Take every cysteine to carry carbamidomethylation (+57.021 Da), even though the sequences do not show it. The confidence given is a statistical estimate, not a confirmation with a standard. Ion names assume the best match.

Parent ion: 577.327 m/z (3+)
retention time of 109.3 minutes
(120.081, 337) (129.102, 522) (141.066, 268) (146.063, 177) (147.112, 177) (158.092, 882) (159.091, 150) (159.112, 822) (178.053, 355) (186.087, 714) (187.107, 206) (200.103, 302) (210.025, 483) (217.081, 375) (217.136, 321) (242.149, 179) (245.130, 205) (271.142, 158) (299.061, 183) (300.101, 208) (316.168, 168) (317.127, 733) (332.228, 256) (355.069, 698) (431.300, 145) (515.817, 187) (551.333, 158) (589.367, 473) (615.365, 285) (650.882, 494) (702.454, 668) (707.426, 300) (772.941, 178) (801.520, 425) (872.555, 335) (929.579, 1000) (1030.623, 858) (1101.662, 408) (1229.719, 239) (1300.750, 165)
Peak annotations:
| m/z | ion |
|---|---|
| 147.112 | y1 |
| 332.228 | y3 |
| 431.300 | y4 |
| 589.367 | y6 |
| 702.454 | y7 |
| 801.520 | y8 |
| 872.555 | y9 |
| 929.579 | y10 |
| 1030.623 | y11 |
| 515.817 | y11++ |
| 1101.662 | y12 |
| 551.333 | y12++ |
| 1229.719 | y14 |
| 615.365 | y14++ |
| 1300.750 | y15 |
| 650.882 | y15++ |
| 707.426 | y16++ |
| 772.941 | y17++ |
| 186.087 | b2 |
| 317.127 | b3 |
| 129.102 | y1-H2O |
| 300.101 | b3-NH3 |
| 158.092 | a2 |
| 200.103 | internal-AGA |
| 217.136 | internal-ML-CO |
| 242.149 | internal-LAG |
| 245.130 | internal-ML |
| 271.142 | internal-AGAA |
| 316.168 | internal-AML |
Interpretation: NAMLAGAATGAVLSAVGKK
Match probability: 99%
Chemical formula: C74H132N22O23S; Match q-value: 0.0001; Source protein: Outer envelope pore protein 16-1, chloroplastic (OEP161, Q9ZV24); Position in protein: 102-120; Taxon: Arabidopsis thaliana; Precursor neutral mass: 1728.959 Da

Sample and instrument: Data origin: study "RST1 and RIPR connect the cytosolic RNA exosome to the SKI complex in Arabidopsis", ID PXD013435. Taxon: Arabidopsis thaliana. Co-immunoprecipitation proteomics in Arabidopsis flower buds to identify partners of the cytosolic RNA exosome. GFP-tagged RST1, RIPR, RRP41, RRP45B/CER7 and RRP45A were used as baits, compared with control IPs (wild type or free GFP with anti-GFP antibodies, and anti-HA IPs). Experimental condition: strain: Col-0; material: flower buds. Protease for the digest: trypsin. Acquired on Q Exactive.